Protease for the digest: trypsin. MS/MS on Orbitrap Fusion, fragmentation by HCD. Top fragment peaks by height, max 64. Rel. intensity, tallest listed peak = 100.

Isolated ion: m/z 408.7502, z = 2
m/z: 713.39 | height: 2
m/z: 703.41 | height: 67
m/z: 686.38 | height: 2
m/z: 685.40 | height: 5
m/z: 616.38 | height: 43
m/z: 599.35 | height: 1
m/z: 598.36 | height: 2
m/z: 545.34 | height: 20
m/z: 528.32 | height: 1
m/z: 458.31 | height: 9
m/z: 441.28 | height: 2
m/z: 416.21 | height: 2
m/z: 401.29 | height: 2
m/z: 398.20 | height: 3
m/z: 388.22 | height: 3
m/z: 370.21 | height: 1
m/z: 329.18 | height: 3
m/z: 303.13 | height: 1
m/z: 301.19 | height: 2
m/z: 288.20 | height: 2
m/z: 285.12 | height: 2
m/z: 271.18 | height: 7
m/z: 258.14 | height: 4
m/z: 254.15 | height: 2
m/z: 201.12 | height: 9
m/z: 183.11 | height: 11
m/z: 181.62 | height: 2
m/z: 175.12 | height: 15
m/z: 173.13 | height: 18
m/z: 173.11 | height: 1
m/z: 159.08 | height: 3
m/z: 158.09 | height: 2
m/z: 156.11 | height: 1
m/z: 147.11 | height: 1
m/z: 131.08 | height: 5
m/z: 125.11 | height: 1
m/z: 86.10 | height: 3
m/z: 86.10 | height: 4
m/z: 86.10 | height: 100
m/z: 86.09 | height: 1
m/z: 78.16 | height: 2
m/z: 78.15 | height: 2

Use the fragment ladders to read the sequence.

At charge 2+, a precursor m/z of 408.7502 gives a neutral mass of 815.486 Da.

The y series goes from the C-terminus, and its starting value is water plus a proton (19.018):
y1 175.12: +156.10 = R
y2 288.20: +113.08 = L/I
y3 401.29: +113.09 = L/I
y4 458.31: +57.02 = G
y5 545.34: +87.03 = S
y6 616.38: +71.04 = A
y7 703.41: +87.03 = S
Whole peptide (MH+) minus the last y ion: 113.08 = L/I

Stepping through the b ions from the N-terminus, beginning from a proton (1.007):
b2 201.12: +200.11 = a gap (could be L/I + S, or T + V, in either order)
b ion 416.21: +215.09 = a gap (could be N + T, or Q + S, in either order)
From the final b ion to the full peptide (MH+, water subtracted): 382.27 = a stretch of undetermined residues

Spectrum assigned to ISASGLIR (calc. 815.487 Da). Caveat: nothing in these steps tells L from I.

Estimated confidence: almost certain, 99%
Peak labels:
  86.10 imm(L/I)
  703.41 y7
  616.38 y6
  545.34 y5
  173.13 a2
  175.12 y1
  183.11 b2-H2O
  201.12 b2
  458.31 y4
  271.18 y2-NH3
  685.40 y7-H2O
  131.08 SA-CO internal
  258.14 SGL internal
  159.08 SA internal
  388.22 a5
  398.20 b5-H2O
  329.18 ASGL internal
  288.20 y2
  254.15 b3-H2O
  158.09 y1-NH3
  416.21 b5
  686.38 y7-NH3
  598.36 y6-H2O
  401.29 y3
  441.28 y4-NH3
  528.32 y5-NH3
  599.35 y6-NH3
  303.13 SASG internal